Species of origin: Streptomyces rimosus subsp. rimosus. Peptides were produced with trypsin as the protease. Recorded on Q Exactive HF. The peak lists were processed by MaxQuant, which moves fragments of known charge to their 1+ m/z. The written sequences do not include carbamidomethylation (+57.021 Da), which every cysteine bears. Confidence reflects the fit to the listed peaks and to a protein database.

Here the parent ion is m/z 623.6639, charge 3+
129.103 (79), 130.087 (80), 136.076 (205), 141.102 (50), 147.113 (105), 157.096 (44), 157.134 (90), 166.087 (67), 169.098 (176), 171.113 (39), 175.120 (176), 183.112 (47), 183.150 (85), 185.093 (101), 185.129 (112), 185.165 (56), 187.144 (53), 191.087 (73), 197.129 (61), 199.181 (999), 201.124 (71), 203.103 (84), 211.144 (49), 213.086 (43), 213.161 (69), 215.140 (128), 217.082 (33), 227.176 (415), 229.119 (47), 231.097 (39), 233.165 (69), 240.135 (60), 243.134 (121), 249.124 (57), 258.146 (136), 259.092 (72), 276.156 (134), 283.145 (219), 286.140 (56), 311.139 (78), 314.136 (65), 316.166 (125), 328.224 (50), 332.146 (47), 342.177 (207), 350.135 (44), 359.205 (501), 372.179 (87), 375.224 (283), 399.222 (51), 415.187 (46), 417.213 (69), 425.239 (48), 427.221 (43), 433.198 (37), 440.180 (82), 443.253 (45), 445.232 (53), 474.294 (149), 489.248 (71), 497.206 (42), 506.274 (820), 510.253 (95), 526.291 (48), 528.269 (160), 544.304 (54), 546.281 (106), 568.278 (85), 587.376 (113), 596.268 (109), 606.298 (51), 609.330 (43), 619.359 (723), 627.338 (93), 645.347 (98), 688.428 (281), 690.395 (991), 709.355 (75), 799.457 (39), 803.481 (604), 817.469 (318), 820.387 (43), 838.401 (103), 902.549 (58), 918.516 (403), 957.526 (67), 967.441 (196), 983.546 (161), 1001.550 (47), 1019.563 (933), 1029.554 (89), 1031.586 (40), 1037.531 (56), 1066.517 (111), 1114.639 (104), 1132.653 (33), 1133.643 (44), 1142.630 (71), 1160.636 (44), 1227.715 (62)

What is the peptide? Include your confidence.
FYEGVLEEVLALFPSR
Confidence: confident

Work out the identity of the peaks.
imm(Y) = 136.076, y1 = 175.120, a2 = 283.145, internal EGV = 286.140, b2 = 311.139, y3-NH3 = 342.177, internal YEG = 350.135, y3 = 359.205, internal LEE = 372.179, internal EGVL = 399.222, b3 = 440.180, y4-NH3 = 489.248, b4 = 497.206, y4 = 506.274, a5 = 568.278, b5 = 596.268, y5 = 619.359, y6 = 690.395, b6 = 709.355, y7 = 803.481, b7-H2O = 820.387, b7 = 838.401, y8 = 902.549, b8 = 967.441, y9 = 1031.586, b9 = 1066.517, y10-H2O = 1142.630, y10 = 1160.636

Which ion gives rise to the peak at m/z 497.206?
Assignment for m/z 497.206: b4, i.e. the first 4 residues (FYEG), charge 1+.

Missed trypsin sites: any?
Count: 0.

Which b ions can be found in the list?
b2, b3, b4, b5, b6, b7, b8 and b9.

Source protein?
beta-N-acetylhexosaminidase (exo I2, A0ABY3Z5X8), residues 308 to 323.